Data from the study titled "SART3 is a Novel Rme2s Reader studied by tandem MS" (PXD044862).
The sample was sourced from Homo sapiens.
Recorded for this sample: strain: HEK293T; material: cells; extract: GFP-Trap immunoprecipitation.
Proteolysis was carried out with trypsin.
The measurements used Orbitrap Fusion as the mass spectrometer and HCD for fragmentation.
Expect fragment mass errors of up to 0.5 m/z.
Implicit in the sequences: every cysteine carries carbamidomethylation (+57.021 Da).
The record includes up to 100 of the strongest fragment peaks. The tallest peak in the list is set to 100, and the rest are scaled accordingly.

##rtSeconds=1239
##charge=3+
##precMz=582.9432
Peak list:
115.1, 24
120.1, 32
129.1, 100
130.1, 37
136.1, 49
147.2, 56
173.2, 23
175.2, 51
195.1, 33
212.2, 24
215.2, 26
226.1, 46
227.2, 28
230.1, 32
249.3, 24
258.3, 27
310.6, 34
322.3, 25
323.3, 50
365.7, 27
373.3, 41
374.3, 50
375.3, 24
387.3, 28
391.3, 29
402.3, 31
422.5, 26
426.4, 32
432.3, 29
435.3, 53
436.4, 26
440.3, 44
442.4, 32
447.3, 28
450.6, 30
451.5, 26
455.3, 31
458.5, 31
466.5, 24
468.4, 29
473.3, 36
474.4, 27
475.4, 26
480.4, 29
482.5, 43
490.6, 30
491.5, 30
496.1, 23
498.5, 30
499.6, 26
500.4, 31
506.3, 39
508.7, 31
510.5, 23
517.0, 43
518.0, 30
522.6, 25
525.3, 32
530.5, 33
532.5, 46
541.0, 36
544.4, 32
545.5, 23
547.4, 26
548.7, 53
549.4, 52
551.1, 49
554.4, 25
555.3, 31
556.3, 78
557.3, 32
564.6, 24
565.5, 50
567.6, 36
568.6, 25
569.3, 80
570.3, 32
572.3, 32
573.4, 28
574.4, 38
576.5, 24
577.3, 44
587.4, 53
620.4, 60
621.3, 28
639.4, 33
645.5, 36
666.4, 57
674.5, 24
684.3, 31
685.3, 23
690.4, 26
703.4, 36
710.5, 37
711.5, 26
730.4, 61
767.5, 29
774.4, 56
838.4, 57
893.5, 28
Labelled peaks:
y5: 620.4
y7: 838.4
b5: 587.4
y3: 435.3
y1: 175.2
y9^2+: 532.5
y4: 506.3
y11^2+: 645.5
b6: 684.3
b8^2+: 455.3
b7^2+: 391.3
y6: 767.5
b3: 387.3
y2: 322.3
b10^2+: 564.6
Top candidate: EEKAEPPQAM(+15.99)NALM(+15.99)R
Reliability: 99%
Next best: nothing close
Modifications: oxidation on M10 and oxidation on M14; Mass error: +0.1 ppm; Explained intensity: 17%; Bonds covered: 12 of 14; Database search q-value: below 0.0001; Precursor neutral mass: 1745.808 Da